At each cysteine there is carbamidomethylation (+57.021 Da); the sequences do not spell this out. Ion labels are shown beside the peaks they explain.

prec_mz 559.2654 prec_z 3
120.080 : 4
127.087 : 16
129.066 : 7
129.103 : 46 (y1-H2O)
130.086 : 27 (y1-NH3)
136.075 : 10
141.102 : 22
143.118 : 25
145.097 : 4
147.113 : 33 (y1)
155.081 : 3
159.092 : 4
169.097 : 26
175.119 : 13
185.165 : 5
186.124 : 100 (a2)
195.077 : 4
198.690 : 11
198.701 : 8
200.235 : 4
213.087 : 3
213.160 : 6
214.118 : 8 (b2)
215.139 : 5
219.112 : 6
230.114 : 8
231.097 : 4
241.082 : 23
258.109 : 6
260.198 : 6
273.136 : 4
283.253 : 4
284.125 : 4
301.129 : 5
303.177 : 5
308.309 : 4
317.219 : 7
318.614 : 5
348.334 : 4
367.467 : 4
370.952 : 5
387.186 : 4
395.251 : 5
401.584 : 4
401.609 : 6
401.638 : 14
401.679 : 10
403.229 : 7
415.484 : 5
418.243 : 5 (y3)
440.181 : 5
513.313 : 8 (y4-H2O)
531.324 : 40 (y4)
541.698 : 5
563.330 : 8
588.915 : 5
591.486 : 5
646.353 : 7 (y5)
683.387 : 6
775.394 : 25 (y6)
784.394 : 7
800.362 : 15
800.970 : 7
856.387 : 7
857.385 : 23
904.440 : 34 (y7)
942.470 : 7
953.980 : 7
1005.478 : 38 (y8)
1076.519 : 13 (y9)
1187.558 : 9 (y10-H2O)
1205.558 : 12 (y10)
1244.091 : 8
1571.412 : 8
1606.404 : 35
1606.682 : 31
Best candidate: NVQEEATEEDIRDK
ID confidence: 99%
PTMs: none; Chemical formula: C67H110N20O30; Precursor mass error: +2.8 ppm; Share of listed intensity explained: 44%; Backbone bonds with an ion: 10 of 13; Species: Schistosoma mansoni; Order not fixed by the main ion series: N1-V2, Q3-E4, R12-D13

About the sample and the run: Species of origin: Schistosoma mansoni. Experimental condition: material: esophageal fragment; time: adult, 45 days after mouse infection. Cleavage enzyme: trypsin.